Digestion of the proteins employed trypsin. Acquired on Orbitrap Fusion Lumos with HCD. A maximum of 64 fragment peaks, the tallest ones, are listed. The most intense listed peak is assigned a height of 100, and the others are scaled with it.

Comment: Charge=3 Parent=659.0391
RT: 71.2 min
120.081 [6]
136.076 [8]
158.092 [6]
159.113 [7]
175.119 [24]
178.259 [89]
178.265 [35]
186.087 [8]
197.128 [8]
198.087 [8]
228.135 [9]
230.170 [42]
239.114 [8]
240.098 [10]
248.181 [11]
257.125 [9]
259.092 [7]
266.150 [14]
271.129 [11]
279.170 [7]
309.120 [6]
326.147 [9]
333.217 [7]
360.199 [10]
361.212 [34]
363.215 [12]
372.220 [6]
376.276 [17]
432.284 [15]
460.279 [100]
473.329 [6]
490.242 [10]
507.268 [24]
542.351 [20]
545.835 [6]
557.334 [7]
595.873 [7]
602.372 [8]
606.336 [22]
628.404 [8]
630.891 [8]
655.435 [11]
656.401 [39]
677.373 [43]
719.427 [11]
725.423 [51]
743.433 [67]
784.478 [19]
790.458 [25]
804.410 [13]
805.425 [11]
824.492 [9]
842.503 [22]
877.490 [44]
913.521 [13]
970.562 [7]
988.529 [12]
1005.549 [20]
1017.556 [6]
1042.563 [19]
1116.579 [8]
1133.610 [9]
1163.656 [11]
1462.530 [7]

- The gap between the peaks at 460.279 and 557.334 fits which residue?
  They sit 97.055 apart, and that matches proline (P) (residue mass 97.053).

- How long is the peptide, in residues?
  The peptide is 16 residues long.

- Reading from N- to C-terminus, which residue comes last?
  R, arginine.

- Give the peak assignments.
  120.081: F immonium; 158.092: y1-NH3+; 175.119: y1+; 186.087: int(GQ); 197.128: int(VP); 228.135: int(VQ); 230.170: intact tag; 257.125: int(QQ); 333.217: a1+; 360.199: y3+; 361.212: b1+; 432.284: a2+; 460.279: b2+; 490.242: y4-NH3+; 507.268: y4+; 557.334: b3+; 606.336: y5+; 628.404: a4+; 656.401: b4+; 677.373: y6+; 725.423: b5-H2O+; 743.433: b5+; 790.458: y7+; 824.492: b6-H2O+; 842.503: b6+; 877.490: y8+; 970.562: b7+; 988.529: y9-NH3+; 1005.549: y9+; 1116.579: y10-NH3+; 1133.610: y10+

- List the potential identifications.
  1. (tmt)-MVPVSVQQSLAVFGQR | 0.99

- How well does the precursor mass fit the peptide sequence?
  The computed m/z is 659.0381; the error is therefore +1.6 ppm.

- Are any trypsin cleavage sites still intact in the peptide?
  There are none.

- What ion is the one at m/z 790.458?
  You are looking at y7+ at m/z 790.458, which corresponds to the last 7 residues (LAVFGQR), charge 1+.